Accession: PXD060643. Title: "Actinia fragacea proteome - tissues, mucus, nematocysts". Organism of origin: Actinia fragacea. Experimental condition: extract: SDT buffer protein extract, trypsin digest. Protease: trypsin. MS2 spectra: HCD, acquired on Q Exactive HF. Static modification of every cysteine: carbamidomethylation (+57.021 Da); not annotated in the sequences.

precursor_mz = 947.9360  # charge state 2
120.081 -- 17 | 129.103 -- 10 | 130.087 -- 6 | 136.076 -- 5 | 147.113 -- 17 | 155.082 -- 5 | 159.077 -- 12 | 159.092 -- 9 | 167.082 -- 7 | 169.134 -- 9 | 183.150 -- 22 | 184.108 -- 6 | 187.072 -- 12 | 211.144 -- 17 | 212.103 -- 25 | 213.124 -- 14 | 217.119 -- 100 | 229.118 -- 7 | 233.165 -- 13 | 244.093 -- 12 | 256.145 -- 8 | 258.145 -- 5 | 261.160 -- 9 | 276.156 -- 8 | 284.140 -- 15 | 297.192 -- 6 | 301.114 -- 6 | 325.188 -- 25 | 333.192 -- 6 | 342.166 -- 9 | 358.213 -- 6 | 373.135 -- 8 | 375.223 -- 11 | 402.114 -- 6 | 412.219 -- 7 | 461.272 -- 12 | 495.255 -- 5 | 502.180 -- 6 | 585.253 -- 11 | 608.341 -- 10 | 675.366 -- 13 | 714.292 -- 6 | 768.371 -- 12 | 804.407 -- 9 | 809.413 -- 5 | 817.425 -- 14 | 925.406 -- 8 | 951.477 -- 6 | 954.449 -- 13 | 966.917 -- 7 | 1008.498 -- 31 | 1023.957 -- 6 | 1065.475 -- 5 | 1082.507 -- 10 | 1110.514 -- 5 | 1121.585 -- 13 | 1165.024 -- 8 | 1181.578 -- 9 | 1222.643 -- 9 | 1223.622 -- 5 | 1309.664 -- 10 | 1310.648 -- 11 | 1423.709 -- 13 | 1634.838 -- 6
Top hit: [Acetyl]-AVENEEVQWCFSQVK
Assignment confidence: 99%
Other possibilities: -
Mods: acetylation on the N-terminus
Molecular formula: C83H123N21O28S
Calculated mass: 1893.8567 Da
Explained intensity: 25%
Precursor neutral mass: 1893.857 Da
Stretches of unproven order: A1-V2, N4-E5, S12-V14
Identified fragments: 147.113 y1; 120.081 immonium F; 213.124 b2; 954.449 y7; 768.371 y6; 461.272 y4; 585.253 b5; 1082.507 y8; 608.341 y5; 129.103 y1-H2O; 159.092 immonium W; 1181.578 y9; 342.166 b3; 373.135 int ENE; 714.292 b6; 502.180 int ENEE; 130.087 y1-NH3; 1065.475 y8-NH3